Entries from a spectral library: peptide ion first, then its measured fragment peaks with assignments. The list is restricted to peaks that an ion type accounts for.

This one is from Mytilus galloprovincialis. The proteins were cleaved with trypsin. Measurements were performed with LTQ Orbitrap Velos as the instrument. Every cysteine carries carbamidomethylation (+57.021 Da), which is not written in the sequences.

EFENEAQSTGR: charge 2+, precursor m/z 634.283
102.055;6 (a1)
120.081;45 (imm F)
158.092;31 (y1-NH3)
172.108;9 (internal AQ-CO)
173.092;9 (internal EA-CO)
175.119;28 (y1)
183.077;19 (internal EA-H2O)
198.087;12 (internal QS-H2O)
200.103;13 (internal AQ)
201.087;3 (internal EA)
215.114;16 (y2-NH3)
216.098;14 (internal QS)
226.082;39 (internal EN-H2O)
232.140;17 (y2)
244.093;32 (internal EN)
249.123;100 (a2)
259.108;34 (b2-H2O)
277.118;21 (b2)
315.129;5 (internal NEA)
316.162;7 (y3-NH3)
333.187;15 (y3)
355.125;9 (internal ENE-H2O)
373.136;5 (internal ENE)
388.149;7 (b3-H2O)
402.210;5 (y4-H2O)
420.220;46 (y4)
502.189;3 (b4-H2O)
530.266;8 (y5-H2O)
531.252;13 (y5-NH3)
548.278;37 (y5)
602.285;6 (y6-NH3)
619.316;78 (y6)
631.236;12 (b5-H2O)
730.353;9 (y7-H2O)
748.360;25 (y7)
845.369;8 (y8-NH3)
862.401;51 (y8)
973.441;7 (y9-H2O)
974.425;12 (y9-NH3)
991.440;33 (y9)
Reliability: 99%

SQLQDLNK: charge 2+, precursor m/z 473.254
129.102;16 (y1-H2O)
130.086;4 (y1-NH3)
147.113;11 (y1)
188.103;6 (a2)
198.087;11 (b2-H2O)
199.071;18 (b2-NH3)
200.139;2 (internal LN-CO)
201.123;12 (internal DL-CO)
214.155;2 (internal QL-CO)
216.098;100 (b2)
228.134;4 (internal LN)
229.118;4 (internal DL)
242.150;14 (internal QL)
244.093;15 (internal QD)
244.129;12 (y2-NH3)
261.156;32 (y2)
311.171;2 (b3-H2O)
312.155;4 (b3-NH3)
329.181;8 (b3)
343.162;2 (internal DLN)
357.177;26 (internal LQD)
374.240;17 (y3)
420.732;8 (y7-H2O++)
470.258;3 (internal LQDL)
471.218;3 (internal QDLN)
489.266;25 (y4)
599.315;8 (y5-H2O)
600.300;19 (y5-NH3)
617.327;34 (y5)
713.383;4 (y6-NH3)
730.409;85 (y6)
841.441;17 (y7-NH3)
Reliability: 99%

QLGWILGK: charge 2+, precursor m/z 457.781
129.103;17 (y1-H2O)
130.087;13 (y1-NH3)
147.114;21 (y1)
159.093;95 (imm W)
171.114;3 (internal LG)
186.125;21 (y2-H2O)
187.109;11 (y2-NH3)
199.182;9 (internal IL-CO)
204.135;100 (y2)
214.156;32 (a2)
216.114;46 (internal GW-CO)
224.141;24 (b2-H2O)
225.125;21 (b2-NH3)
227.176;3 (internal IL)
242.151;6 (b2)
244.110;58 (internal GW)
281.162;15 (b3-H2O)
282.144;2 (b3-NH3)
317.220;55 (y3)
357.194;19 (internal LGW)
430.305;35 (y4)
448.774;40 (p-H2O++)
467.243;19 (b4-H2O)
468.225;18 (b4-NH3)
470.278;4 (internal LGWI)
580.327;19 (b5-H2O)
616.384;5 (y5)
673.407;37 (y6)
693.407;6 (b6-H2O)
750.432;2 (b7-H2O)
786.490;4 (y7)
Reliability: 99%